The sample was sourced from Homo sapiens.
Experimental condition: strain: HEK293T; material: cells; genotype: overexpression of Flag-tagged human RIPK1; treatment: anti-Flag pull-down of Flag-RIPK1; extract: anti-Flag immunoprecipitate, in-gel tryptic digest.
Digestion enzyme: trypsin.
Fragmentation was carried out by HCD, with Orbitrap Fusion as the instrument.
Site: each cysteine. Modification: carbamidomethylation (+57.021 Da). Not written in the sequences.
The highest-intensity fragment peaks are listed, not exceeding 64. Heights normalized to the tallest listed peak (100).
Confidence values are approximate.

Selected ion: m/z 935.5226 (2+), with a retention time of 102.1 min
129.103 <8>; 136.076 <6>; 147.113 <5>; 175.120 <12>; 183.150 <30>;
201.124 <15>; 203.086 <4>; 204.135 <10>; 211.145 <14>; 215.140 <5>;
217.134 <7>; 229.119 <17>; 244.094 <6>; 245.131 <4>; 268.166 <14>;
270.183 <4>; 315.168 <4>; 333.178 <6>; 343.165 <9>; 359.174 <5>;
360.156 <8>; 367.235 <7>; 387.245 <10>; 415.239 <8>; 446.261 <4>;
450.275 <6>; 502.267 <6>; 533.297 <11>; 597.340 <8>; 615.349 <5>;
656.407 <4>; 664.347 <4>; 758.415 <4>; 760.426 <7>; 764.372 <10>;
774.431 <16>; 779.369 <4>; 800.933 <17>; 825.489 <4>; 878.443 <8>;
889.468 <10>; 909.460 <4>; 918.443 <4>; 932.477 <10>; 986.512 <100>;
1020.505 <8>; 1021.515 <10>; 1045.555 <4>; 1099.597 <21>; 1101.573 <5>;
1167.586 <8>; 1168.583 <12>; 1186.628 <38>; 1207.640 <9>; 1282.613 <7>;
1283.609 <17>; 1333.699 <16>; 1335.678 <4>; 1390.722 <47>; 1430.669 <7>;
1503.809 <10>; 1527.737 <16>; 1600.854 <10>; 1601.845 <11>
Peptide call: VGLPIGFSLPDCLQVVR (firm, 99%)
Bonds covered: 10 of 16; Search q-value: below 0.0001; Protein match: Ubiquitin-associated protein 1 (UBAP1, Q9NZ09); Taxon: Homo sapiens
Labelled peaks: 175.120 = y1 +R, 774.431 = y6, 889.468 = y7 +D, 986.512 = y8 +P, 1099.597 = y9 +L, 1186.628 = y10 +S, 1333.699 = y11 +F, 1390.722 = y12 +G, 1503.809 = y13 +I, 1600.854 = y14 +P, 800.933 = y14++, 270.183 = b3 +VGL, 367.235 = b4 +P, 129.103 = a2, 183.150 = internal-LP-CO, 201.124 = internal-SL, 211.145 = internal-LP, 268.166 = internal-GLP, 415.239 = internal-PIGF, 502.267 = internal-PIGFS, 615.349 = internal-PIGFSL, 1601.845 = y14 iso1